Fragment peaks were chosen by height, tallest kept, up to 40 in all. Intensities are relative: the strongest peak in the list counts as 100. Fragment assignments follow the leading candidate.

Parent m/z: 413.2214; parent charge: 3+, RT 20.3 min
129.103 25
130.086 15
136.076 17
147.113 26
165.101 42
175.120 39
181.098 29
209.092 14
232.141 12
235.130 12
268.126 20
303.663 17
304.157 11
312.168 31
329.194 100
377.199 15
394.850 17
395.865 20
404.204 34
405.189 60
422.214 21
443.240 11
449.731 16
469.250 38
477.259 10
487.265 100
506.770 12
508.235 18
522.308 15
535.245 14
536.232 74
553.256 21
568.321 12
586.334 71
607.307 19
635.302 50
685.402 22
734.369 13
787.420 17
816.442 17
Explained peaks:
  175.120 y1
  232.141 y2
  329.194 y3
  165.101 y3²⁺
  487.265 y5
  586.334 y6
  685.402 y7
  816.442 y8
  477.259 y9²⁺
  422.214 b4
  553.256 b5
  312.168 y3-NH3
  469.250 y5-H2O
  235.130 y5-H2O²⁺
  568.321 y6-H2O
  268.126 b3-NH3
  404.204 b4-H2O
  405.189 b4-NH3
  535.245 b5-H2O
  536.232 b5-NH3
  635.302 b6-NH3
  734.369 b7-NH3
Top hit: QGVHMVVGTPGR
Confidence: high, 99%
Modifications: none
Theoretical neutral mass: 1236.6397 Da
Precursor mass error: +2.1 ppm
Bonds covered: 8 of 11
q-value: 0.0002

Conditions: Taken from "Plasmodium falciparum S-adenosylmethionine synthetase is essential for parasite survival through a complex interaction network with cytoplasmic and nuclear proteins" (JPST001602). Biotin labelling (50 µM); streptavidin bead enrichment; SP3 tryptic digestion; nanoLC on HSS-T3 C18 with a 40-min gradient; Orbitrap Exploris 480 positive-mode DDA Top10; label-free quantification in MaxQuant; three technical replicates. Conditions of this sample: organism: Plasmodium falciparum; strain: NF54; extract: streptavidin pull-down of biotinylated proteins; method: nanoLC-MS/MS Orbitrap Exploris 480 DDA positive mode. Protease for the digest: trypsin. Acquired with HCD fragmentation.